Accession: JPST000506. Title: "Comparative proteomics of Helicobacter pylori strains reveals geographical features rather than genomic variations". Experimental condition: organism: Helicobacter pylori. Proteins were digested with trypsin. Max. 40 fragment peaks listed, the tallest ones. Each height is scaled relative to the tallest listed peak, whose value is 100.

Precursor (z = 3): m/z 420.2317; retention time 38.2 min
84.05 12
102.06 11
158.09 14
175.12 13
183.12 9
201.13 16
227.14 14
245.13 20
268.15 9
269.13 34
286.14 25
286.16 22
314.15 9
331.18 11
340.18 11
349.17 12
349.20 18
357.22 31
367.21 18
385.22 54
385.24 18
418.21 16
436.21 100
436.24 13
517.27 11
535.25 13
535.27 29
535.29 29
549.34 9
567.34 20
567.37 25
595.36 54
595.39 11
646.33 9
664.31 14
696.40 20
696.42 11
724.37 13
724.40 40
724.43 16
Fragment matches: 436.21 -> y4, 385.22 -> b3, 595.36 -> b5, 724.40 -> b6, 269.13 -> b2-NH3, 357.22 -> a3, 535.29 -> y5, 696.40 -> a6, 367.21 -> b3-H2O, 418.21 -> y4-H2O, 158.09 -> y1-NH3, 340.18 -> PLE internal, 517.27 -> y5-H2O, 331.18 -> y3-H2O, 268.15 -> y5²⁺
Proposed sequence: ERVPLEVSSSR
Certainty: highly likely, 90%
Mass error: +4.4 ppm; Share of listed intensity explained: 54%; Bond coverage: 4 of 10; Measured neutral mass: 1257.673 Da; Residues the ladder does not order: E1-V3, P4-L5, S8-R11